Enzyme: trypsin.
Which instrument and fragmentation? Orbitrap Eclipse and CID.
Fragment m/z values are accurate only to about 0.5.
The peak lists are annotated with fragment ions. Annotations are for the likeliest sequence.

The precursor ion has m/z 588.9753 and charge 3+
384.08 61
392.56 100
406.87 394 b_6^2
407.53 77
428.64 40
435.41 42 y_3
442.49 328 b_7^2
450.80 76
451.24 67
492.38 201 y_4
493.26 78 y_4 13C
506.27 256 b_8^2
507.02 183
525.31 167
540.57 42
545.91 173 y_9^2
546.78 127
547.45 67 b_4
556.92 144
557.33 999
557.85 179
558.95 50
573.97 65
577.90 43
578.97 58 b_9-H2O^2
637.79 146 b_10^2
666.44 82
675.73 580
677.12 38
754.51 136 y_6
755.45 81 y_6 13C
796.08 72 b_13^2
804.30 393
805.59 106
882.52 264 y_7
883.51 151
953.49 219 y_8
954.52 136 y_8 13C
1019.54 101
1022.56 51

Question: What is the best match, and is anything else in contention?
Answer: (+304.21)-GGGAQHAQYVGPYR
How sure: 99%

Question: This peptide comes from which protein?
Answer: Serine/threonine-protein kinase BRSK2 (Brsk2, Q69Z98), residues 8 to 21.

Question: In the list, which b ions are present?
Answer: b4, b6, b7, b8, b10 and b13.